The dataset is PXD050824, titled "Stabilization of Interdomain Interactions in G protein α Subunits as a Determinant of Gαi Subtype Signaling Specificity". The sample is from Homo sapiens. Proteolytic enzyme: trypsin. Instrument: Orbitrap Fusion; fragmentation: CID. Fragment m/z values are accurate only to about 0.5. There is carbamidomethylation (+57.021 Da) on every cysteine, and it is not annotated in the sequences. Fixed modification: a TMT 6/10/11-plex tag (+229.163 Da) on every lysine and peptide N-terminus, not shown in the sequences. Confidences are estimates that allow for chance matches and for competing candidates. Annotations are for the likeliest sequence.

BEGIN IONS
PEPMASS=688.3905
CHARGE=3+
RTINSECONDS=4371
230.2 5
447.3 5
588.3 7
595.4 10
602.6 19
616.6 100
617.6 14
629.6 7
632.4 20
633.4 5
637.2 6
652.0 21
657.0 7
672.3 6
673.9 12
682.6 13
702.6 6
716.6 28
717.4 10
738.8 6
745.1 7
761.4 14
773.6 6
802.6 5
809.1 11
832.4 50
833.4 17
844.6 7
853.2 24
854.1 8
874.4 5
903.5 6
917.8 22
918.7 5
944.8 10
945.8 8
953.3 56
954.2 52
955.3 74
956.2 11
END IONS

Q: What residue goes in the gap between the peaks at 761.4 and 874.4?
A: The distance between the peaks is 113.0, which fits the residue mass of leucine or isoleucine (L/I), 113.1.

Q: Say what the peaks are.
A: 447.3 [y_2 +AK] | 632.4 [y_5 +GGA] | 761.4 [y_6 +E] | 874.4 [y_7 +L] | 616.6 [y_8(2+) +K] | 673.9 [y_9(2+) +D] | 738.8 [y_10(2+) +E] | 802.6 [y_11(2+) +Q] | 853.2 [y_12(2+) +T] | 588.3 [b_3 +ETQ] | 832.4 [b_5 +ED] | 595.4 [b_6(2+) +K] | 652.0 [b_7(2+) +L] | 716.6 [b_8(2+) +E] | 745.1 [b_9(2+) +G] | 773.6 [b_10(2+) +G] | 809.1 [b_11(2+) +A] | 682.6 [p-18(3+)] | 633.4 [y_5 isotope] | 833.4 [b_5 isotope]

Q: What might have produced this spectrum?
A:
1. ETQEDKLEGGAAK: 0.99

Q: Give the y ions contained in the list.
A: y2, y5, y6, y7, y8, y9, y10, y11 and y12.

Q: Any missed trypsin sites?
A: Yes, 1: after K6.

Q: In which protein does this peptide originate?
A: Band 4.1-like protein 2 (EPB41L2, O43491), residues 179 to 191.

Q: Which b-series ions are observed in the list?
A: b3, b5, b6, b7, b8, b9, b10 and b11.